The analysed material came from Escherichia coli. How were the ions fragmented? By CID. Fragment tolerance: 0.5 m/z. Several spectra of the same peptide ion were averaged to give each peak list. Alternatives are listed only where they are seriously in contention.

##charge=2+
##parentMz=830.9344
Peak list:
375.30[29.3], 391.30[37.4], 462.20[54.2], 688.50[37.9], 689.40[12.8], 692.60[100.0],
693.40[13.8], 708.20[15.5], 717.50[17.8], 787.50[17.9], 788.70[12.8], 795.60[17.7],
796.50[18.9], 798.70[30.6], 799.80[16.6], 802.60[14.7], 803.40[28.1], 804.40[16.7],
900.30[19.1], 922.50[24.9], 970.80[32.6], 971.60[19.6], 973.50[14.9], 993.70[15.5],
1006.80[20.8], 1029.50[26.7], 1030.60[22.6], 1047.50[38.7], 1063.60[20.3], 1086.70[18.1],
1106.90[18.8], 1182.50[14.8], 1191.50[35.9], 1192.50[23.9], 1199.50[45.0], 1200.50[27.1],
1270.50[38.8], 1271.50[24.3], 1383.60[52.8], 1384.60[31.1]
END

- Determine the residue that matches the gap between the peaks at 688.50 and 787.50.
  A difference of 99.00 is observed; it matches valine (V), residue mass 99.07.

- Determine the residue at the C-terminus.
  Lysine (K).

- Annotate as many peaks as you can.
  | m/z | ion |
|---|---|
| 391.30 | y3 +PM(ox)K |
| 462.20 | y4 +A |
| 688.50 | y6 +LL |
| 787.50 | y7 +V |
| 900.30 | y8 +L |
| 1029.50 | y9 +E |
| 1383.60 | y13 |
| 692.60 | y13²⁺ |
| 375.30 | b3 +NYP |
| 973.50 | b9 |
| 1086.70 | b10 +L |
| 1199.50 | b11 +L |
| 1270.50 | b12 +A |
| 1182.50 | b11-NH3 |
| 689.40 | y6 13C |
| 1200.50 | b11 13C |
| 1271.50 | b12 13C |
| 1384.60 | y13 13C |

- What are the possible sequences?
  NYPDAAELVLLAPM(ox)K (99%)

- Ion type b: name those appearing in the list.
  b3, b9, b10, b11 and b12.

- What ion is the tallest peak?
  The ion observed at m/z 692.60 is y13²⁺. It represents the last 13 residues (PDAAELVLLAPMK), charge 2+.